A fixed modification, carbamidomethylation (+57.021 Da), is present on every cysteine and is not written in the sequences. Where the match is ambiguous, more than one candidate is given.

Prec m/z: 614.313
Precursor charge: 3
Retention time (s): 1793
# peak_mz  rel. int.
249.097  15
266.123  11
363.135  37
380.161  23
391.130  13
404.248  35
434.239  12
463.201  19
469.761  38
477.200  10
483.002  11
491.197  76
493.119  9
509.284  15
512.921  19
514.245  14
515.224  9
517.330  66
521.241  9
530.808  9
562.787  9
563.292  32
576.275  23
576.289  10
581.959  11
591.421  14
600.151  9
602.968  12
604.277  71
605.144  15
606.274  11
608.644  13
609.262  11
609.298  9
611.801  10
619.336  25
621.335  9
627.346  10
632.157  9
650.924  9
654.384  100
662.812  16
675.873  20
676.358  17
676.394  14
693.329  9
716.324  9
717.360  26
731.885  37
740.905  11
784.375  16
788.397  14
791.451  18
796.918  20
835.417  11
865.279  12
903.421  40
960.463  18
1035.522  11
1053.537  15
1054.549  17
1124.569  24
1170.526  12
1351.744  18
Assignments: b2 at 249.097; b3 at 363.135; int(HNQ) at 380.161; y4 at 404.248; a4 at 463.201; y8++ at 469.761; b4 at 491.197; y5 at 517.330; y10++ at 562.787; b5 at 604.277; prec-NH3+++ at 608.644; y11++ at 619.336; y6 at 654.384; b11++ at 662.812; y12++ at 675.873; b6 at 717.360; b7 at 788.397; y7 at 791.451; y14++ at 796.918; b8 at 903.421; y9-H2O at 1035.522; y9 at 1053.537; y9 M+1 at 1054.549; y10 at 1124.569; b10-NH3 at 1170.526
Sequence: [Glu->pyro-Glu]-EHNQLLADFHHIGSIK (65%); alternatively another sequence or form (35%)

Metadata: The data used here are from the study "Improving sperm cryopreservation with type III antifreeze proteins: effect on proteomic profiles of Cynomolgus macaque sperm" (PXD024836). Sample details: organism: Macaca fascicularis; material: sperm. Digestion protease: trypsin. The instrument was timsTOF Pro.